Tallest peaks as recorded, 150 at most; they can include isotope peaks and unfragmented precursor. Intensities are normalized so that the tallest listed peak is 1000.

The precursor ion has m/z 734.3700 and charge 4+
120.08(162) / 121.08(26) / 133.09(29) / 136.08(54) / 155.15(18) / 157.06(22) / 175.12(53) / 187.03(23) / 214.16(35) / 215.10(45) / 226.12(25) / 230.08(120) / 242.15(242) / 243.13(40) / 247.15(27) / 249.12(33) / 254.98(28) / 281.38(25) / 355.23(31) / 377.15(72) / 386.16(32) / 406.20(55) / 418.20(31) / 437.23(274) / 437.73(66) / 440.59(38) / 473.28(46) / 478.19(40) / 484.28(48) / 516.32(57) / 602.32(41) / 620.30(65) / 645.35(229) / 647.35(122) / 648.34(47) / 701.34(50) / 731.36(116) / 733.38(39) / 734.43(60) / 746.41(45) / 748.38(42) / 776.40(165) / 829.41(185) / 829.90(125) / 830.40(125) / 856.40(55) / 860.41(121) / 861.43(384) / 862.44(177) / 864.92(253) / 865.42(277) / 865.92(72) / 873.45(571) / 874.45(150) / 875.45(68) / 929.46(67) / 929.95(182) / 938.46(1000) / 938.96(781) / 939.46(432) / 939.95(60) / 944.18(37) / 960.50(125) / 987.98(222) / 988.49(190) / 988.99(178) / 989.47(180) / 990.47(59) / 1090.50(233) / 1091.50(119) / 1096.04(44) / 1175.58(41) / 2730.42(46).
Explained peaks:
175.12: y1 +R
516.32: y4 +EIV
645.35: y5 +E
776.40: y6 +M
873.45: y7 +P
437.23: y7 2+
1175.58: y10 +SNT
829.41: y14 2+
864.92: y15 2+ +A
938.46: y16 2+ +F
987.98: y17 2+ +V
242.15: b2 +LQ
355.23: b3 +L
484.28: b4 +E
647.35: b5 +Y
746.41: b6 +V
861.43: b7 +D
960.50: b8 +V
856.40: y15-NH3 2+
929.46: y16-H2O 2+
929.95: y16-NH3 2+
214.16: a2
215.10: internal VD
243.13: internal LE
406.20: internal LEY
120.08: F immonium
136.08: Y immonium
121.08: F immonium isotope
437.73: y7 2+ isotope
862.44: b7 isotope
865.42: y15 2+ isotope
865.92: y15 2+ 2nd isotope
874.45: y7 isotope
875.45: y7 2nd isotope
938.96: y16 2+ isotope
939.46: y16 2+ 2nd isotope
Rank 1: LQLEYVDVVFANRPDSNTPMEEIVR
Est. probability: 99%
Alternatives: nothing close
PTMs: none; Theoretical neutral mass: 2933.4593 Da; Precursor error: -2.9 ppm; Explained intensity: 72%; Cleavages seen: 16 of 24; Protein match: Voltage-gated potassium channel subunit beta-1 (KCNAB1, Q14722); Protein positions: 199-223; Residues whose order the peaks leave open: L1-Q2, N12-D15, S16-T18, E22-V24

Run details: Organism of origin: Homo sapiens. Peptides were produced with trypsin as the protease. Fragmentation type: HCD.